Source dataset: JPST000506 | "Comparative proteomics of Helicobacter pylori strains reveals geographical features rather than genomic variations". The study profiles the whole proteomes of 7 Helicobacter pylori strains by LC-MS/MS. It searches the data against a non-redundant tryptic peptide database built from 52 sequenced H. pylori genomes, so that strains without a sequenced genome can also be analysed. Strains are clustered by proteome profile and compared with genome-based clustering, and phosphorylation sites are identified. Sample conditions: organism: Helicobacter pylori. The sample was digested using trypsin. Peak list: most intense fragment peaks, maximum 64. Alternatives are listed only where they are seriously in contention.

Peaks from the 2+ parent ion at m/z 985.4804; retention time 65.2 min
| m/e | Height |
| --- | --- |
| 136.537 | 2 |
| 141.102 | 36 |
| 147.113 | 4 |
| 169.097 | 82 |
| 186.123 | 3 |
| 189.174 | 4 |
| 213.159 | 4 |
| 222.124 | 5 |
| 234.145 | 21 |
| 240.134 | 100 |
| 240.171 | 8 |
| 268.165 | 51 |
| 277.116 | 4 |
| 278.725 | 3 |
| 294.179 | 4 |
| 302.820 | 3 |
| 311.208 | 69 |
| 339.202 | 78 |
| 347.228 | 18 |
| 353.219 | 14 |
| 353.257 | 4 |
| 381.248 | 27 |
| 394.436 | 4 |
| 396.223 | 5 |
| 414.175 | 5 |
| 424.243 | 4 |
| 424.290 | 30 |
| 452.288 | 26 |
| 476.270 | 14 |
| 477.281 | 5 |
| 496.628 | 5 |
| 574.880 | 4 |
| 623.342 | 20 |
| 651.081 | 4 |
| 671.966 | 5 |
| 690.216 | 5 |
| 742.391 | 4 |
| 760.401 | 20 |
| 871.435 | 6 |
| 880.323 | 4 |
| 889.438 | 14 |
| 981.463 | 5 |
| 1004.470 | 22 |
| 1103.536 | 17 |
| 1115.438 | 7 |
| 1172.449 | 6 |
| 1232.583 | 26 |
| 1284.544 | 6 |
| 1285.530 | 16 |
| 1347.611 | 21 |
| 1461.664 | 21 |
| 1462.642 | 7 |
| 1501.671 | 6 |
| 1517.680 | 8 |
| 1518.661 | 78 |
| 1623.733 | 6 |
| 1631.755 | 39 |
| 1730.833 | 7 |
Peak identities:
y(1) 147.113
y(2) 234.145
y(3) 347.228
y(4) 476.270
y(6) 760.401
y(7) 889.438
y(8) 1004.470
y(9) 1103.536
y(10) 1232.583
y(12) 1461.664
y(13) 1518.661
y(14) 1631.755
y(15) 1730.833
b(2) 169.097
b(3) 240.134
b(4) 339.202
b(5) 452.288
b(7) 623.342
b(13) 1347.611
b(15) 1623.733
y(6)-H2O 742.391
y(7)-H2O 871.435
y(13)-NH3 1501.671
b(3)-H2O 222.124
a(2) 141.102
a(4) 311.208
a(5) 424.290
int(VL) 213.159
int(PAV) 268.165
int(FE) 277.116
int(PAVL) 381.248
int(EHF) 414.175
ID: APAVLGNN[+0.9840]EVDEHFELSK
Confidence in the match: 90%
Also possible: APAVLGN[+0.9840]NEVDEHFELSK 5%
The fragments leave the site open.
Modified residues: deamidation on N8 | Monoisotopic mass: 1968.9429 Da | Share of listed intensity explained: 86% | Backbone bonds with an ion: 16 of 17 | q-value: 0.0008 | Protein match: Alkyl hydroperoxide reductase C (ahpC, P21762) | Species: Helicobacter pylori | Stretches of unproven order: A1-P2